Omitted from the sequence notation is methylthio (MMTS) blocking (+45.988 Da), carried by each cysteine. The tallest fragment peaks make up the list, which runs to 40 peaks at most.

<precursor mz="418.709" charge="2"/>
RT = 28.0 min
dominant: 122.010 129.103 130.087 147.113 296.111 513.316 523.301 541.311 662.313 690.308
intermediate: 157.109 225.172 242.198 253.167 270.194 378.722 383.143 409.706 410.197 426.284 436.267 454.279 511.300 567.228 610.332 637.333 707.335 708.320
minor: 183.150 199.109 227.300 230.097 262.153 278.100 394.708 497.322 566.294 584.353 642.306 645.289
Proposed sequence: RLPSSCK
Chance of being right: 0.99
Other contenders: -
Modified residues: only the fixed ones
Monoisotopic mass: 835.4044 Da
Neutral mass: 835.403 Da
Order not fixed by the main ion series: R1-L2, P3-S4
Ions assigned: {"y1+": 147.113, "y2+": 296.111, "y3+": 383.143, "y5+": 567.228, "b2+": 270.194, "b4+": 454.279, "b5+": 541.311, "b6+": 690.308, "y1-H2O+": 129.103, "y1-NH3+": 130.087, "y2-H2O+": 278.100, "b2-NH3+": 253.167, "b4-H2O+": 436.267, "b5-H2O+": 523.301, "b5-H2O++": 262.153, "a2+": 242.198, "a4+": 426.284, "a5+": 513.316, "a6+": 662.313, "precursor-H2O++": 409.706, "precursor-NH3++": 410.197}

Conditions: Source organism: Arabidopsis thaliana. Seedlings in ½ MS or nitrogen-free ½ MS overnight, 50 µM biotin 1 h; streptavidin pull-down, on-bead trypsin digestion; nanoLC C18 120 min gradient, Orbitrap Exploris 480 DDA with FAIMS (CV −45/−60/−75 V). Conditions of this sample: strain: Col-0; material: seedlings, 7-day-old; extract: streptavidin pull-down of biotinylated proteins, on-bead trypsin digest. Cleaved with trypsin. Measured on Orbitrap Exploris 480 (HCD).